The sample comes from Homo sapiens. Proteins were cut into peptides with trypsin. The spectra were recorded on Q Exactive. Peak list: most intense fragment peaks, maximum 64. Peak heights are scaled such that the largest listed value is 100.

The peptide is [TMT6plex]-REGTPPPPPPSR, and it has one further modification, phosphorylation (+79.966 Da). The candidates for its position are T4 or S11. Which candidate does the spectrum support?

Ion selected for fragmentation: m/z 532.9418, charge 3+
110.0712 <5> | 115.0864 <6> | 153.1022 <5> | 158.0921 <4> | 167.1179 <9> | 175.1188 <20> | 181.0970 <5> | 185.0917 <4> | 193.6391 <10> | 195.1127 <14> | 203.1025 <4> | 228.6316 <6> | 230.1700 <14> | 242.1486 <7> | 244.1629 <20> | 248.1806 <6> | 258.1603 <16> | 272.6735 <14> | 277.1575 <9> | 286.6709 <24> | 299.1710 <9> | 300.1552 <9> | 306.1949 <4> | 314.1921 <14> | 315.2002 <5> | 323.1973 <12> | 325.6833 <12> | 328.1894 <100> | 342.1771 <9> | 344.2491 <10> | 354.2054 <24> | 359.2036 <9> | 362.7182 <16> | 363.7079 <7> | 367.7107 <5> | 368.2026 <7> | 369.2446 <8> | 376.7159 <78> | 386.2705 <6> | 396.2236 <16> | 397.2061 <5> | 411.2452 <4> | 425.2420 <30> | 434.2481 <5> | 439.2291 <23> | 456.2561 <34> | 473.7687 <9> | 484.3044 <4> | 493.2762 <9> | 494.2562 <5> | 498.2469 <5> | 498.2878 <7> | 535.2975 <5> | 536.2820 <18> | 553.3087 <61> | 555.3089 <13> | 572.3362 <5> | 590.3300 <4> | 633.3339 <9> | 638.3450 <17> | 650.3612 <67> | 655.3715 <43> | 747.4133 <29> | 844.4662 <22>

The modification is assigned to T4: [TMT6plex]-REGT[Phospho]PPPPPPSR. When tested against y4 at 456.2561, y5 at 553.3087 and y6 at 650.3612, the placement at T4 holds and the placement at S11 does not.

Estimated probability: 0.99
Peak annotations:
ion	m/z
y1-NH3	158.0921
internal PP-CO	167.1179
y1	175.1188
internal PS	185.0917
b1^2	193.6391
internal PP	195.1127
y4^2	228.6316
tag ion	230.1700
b2^2	258.1603
y5^2	277.1575
b3^2	286.6709
y6^2	325.6833
b4-H3PO4^2	328.1894
y3-NH3	342.1771
y3	359.2036
b5-H3PO4^2	376.7159
b1	386.2705
b6-H3PO4^2	425.2420
y4-NH3	439.2291
y4	456.2561
b7-H3PO4^2	473.7687
b2-NH3	498.2878
y5-H2O	535.2975
y5-NH3	536.2820
y5	553.3087
b3-NH3	555.3089
b3	572.3362
y6-NH3	633.3339
y6	650.3612
b4-H3PO4	655.3715
y7	747.4133
y8	844.4662